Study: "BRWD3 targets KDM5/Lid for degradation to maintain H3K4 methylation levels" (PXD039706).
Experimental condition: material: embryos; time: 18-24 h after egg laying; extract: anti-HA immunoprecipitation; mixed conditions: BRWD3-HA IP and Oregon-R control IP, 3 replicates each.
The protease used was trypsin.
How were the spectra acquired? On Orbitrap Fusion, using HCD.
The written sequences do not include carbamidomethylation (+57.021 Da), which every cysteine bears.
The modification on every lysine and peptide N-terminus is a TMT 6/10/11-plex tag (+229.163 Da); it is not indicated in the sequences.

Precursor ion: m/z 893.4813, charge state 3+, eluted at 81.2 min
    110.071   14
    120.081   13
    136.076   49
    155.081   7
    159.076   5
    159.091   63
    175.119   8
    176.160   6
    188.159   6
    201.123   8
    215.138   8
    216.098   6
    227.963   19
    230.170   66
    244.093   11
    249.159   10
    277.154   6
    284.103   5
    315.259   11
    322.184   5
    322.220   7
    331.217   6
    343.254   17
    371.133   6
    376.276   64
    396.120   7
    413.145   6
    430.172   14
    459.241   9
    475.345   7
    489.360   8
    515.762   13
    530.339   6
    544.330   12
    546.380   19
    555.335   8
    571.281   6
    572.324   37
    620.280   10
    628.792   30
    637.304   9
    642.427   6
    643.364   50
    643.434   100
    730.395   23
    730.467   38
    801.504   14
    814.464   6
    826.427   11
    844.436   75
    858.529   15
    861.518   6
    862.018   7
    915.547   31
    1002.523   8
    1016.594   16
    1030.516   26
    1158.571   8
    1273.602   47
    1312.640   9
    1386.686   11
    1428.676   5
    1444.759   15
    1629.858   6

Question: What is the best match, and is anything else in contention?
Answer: DGGIASNWQDIYLTGGASPGIK
Estimated probability: 0.99

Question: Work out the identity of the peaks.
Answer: 136.076 = Imm-Y; 155.081 = int PG; 159.076 = int AS; 159.091 = Imm-W; 215.138 = int LT; 216.098 = int TGG; 230.170 = cleaved tag; 244.093 = int QD; 249.159 = int IY-CO; 277.154 = int IY; 322.220 = y4 2+; 376.276 = y1; 430.172 = int WQD; 459.241 = b3; 489.360 = y2; 544.330 = a4; 546.380 = y3; 572.324 = b4; 643.364 = b5; 643.434 = y4; 730.395 = b6; 730.467 = y5; 801.504 = y6; 826.427 = b7-H2O; 844.436 = b7; 858.529 = y7; 915.547 = y8; 1002.523 = a8; 1016.594 = y9; 1030.516 = b8; 1158.571 = b9; 1273.602 = b10; 1386.686 = b11